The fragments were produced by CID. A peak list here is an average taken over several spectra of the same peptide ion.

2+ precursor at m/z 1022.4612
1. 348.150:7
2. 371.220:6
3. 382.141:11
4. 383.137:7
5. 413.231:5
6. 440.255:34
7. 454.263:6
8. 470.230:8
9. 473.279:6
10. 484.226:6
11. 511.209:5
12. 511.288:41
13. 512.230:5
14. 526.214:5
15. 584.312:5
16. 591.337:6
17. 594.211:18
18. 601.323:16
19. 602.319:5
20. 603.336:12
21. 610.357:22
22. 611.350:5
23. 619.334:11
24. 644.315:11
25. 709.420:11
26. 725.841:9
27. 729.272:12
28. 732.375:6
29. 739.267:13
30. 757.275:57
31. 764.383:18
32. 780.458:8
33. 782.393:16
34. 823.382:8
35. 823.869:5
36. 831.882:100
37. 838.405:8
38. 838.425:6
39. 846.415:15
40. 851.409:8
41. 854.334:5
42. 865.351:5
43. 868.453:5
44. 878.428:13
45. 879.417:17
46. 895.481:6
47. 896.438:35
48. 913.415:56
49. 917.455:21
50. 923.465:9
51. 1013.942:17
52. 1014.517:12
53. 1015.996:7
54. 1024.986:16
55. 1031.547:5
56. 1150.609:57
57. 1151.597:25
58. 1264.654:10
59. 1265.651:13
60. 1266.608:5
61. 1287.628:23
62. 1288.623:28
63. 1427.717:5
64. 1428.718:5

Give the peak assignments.
603.34 [y5], 732.38 [y6], 846.42 [y7], 917.46 [y8], 1287.63 [y11], 644.32 [y11^2+], 725.84 [y12^2+], 831.88 [y14^2+], 913.42 [y15^2+], 382.14 [b3], 594.21 [b5], 757.28 [b6], 854.33 [b7], 823.38 [y14-17^2+], 739.27 [b6-18], 729.27 [a6], 1013.94 [precursor-17^2+], 1288.62 [y11 M+1]

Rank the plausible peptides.
1. SMYPDYPC(cam)IANESILDR [firm, 99%]

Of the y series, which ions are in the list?
y5, y6, y7, y8, y11, y12, y14 and y15.